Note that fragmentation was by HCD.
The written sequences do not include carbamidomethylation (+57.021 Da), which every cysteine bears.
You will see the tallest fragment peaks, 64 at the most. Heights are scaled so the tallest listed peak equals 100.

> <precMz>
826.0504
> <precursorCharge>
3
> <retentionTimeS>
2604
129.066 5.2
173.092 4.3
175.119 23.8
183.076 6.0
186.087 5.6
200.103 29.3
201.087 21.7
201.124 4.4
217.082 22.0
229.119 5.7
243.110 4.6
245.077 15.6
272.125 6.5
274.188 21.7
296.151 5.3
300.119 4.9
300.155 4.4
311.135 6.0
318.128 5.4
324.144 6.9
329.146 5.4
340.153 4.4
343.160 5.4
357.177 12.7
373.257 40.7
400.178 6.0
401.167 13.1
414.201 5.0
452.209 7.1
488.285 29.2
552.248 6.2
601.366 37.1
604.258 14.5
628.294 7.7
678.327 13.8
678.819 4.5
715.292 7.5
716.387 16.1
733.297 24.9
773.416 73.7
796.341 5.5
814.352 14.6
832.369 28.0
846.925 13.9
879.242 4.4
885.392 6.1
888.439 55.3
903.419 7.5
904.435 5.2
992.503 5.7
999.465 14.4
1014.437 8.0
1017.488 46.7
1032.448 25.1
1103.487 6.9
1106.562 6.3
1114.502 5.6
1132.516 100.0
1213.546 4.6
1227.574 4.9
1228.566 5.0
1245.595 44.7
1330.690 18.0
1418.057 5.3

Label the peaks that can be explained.
y1 175.119
y2 274.188
y3 373.257
y4 488.285
y5 601.366
y6 716.387
y7 773.416
y8 888.439
y9 1017.488
y10 1132.516
y11 1245.595
b2 217.082
b3 318.128
b6 604.258
b7 733.297
b8 832.369
b9 903.419
b10 1032.448
b11 1103.487
y9-18 999.465
y10-18 1114.502
y11-18 1227.574
y11-17 1228.566
y12-18^2 678.327
y12-17^2 678.819
b3-18 300.119
b4-18 401.167
b7-18 715.292
b8-18 814.352
b9-18 885.392
b10-18 1014.437
b12-18 1213.546
internal AE-28 173.092
internal AE-18 183.076
internal GQ 186.087
internal AQ 200.103
internal AE 201.087
internal EV-28 201.124
internal EV 229.119
internal DE 245.077
internal AEA 272.125
internal EVA 300.155
internal EAQ-18 311.135
internal EAQ 329.146
internal QEV 357.177
internal GQEV 414.201

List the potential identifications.
TDTTGQEVAEAQLDEDGDLDVVR 0.99

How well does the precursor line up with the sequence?
A theoretical m/z of 826.0489 puts the error at +1.8 ppm.

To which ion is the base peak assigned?
The peak at m/z 1132.516 is assigned to y10, which represents the last 10 residues (DEDGDLDVVR), charge 1+.

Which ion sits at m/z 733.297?
Ion b7 is the peak at m/z 733.297: the first 7 residues (TDTTGQE), charge 1+.

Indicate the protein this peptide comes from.
Methyltransferase-like protein 22 (METTL22, Q9BUU2), residues 104 to 126.